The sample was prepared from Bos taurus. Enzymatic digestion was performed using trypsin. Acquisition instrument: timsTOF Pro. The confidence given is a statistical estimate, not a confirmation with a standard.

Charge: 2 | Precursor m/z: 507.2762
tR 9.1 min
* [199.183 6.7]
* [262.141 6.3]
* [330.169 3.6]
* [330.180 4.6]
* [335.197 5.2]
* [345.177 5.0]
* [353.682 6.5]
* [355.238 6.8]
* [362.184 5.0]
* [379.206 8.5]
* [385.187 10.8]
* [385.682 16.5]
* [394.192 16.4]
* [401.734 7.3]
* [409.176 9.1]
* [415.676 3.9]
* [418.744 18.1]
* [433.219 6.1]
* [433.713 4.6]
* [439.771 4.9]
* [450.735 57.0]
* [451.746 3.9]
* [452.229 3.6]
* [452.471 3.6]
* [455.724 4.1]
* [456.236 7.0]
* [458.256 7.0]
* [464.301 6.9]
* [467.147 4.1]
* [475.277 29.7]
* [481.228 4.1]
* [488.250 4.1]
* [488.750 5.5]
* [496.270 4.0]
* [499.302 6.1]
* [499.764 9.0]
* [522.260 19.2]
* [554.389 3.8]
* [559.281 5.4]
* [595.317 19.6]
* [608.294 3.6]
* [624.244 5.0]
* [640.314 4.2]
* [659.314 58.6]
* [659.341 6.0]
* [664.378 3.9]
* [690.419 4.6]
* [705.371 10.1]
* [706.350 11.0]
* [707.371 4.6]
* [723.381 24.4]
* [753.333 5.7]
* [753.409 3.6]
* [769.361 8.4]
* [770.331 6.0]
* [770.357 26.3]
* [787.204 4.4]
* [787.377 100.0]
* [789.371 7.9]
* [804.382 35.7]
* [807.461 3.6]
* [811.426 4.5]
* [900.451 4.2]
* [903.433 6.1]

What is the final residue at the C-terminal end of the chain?
Lysine (K).

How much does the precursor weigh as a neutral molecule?
1012.538 Da, found by subtracting 1.00728 from the m/z and multiplying the difference by 2.

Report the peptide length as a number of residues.
8 residues.

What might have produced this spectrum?
IIQHLM[Oxidation]DK
ID confidence: very strong

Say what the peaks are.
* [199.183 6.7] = a2+
* [262.141 6.3] = y2+
* [330.169 3.6] = y5++
* [330.180 4.6] = ?
* [335.197 5.2] = ?
* [345.177 5.0] = y3-CH4SO+
* [353.682 6.5] = ?
* [355.238 6.8] = b3+
* [362.184 5.0] = ?
* [379.206 8.5] = ?
* [385.187 10.8] = y6-H2O++
* [385.682 16.5] = y6-NH3++
* [394.192 16.4] = y6++
* [401.734 7.3] = ?
* [409.176 9.1] = y3+
* [415.676 3.9] = ?
* [418.744 18.1] = ?
* [433.219 6.1] = ?
* [433.713 4.6] = ?
* [439.771 4.9] = ?
* [450.735 57.0] = y7++
* [451.746 3.9] = ?
* [452.229 3.6] = ?
* [452.471 3.6] = ?
* [455.724 4.1] = ?
* [456.236 7.0] = ?
* [458.256 7.0] = ?
* [464.301 6.9] = ?
* [467.147 4.1] = ?
* [475.277 29.7] = p-CH4SO++
* [481.228 4.1] = ?
* [488.250 4.1] = ?
* [488.750 5.5] = ?
* [496.270 4.0] = ?
* [499.302 6.1] = ?
* [499.764 9.0] = ?
* [522.260 19.2] = y4+
* [554.389 3.8] = ?
* [559.281 5.4] = ?
* [595.317 19.6] = y5-CH4SO+
* [608.294 3.6] = ?
* [624.244 5.0] = ?
* [640.314 4.2] = ?
* [659.314 58.6] = y5+
* [659.341 6.0] = ?
* [664.378 3.9] = ?
* [690.419 4.6] = ?
* [705.371 10.1] = ?
* [706.350 11.0] = ?
* [707.371 4.6] = ?
* [723.381 24.4] = y6-CH4SO+
* [753.333 5.7] = ?
* [753.409 3.6] = ?
* [769.361 8.4] = y6-H2O+
* [770.331 6.0] = ?
* [770.357 26.3] = y6-NH3+
* [787.204 4.4] = ?
* [787.377 100.0] = y6+
* [789.371 7.9] = ?
* [804.382 35.7] = ?
* [807.461 3.6] = ?
* [811.426 4.5] = ?
* [900.451 4.2] = y7+
* [903.433 6.1] = ?

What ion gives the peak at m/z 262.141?
m/z 262.141 is labelled y2+, which refers to the last 2 residues (DK), charge 1+.

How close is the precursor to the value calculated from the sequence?
The calculated m/z equals 507.2761; accordingly, the error equals +0.3 ppm.

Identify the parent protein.
NK2B (NK2B, A0AAF6DLJ9), residues 72 to 79 (other genes whose proteins hold it: 3).

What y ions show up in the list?
y2, y3, y4, y5, y6 and y7.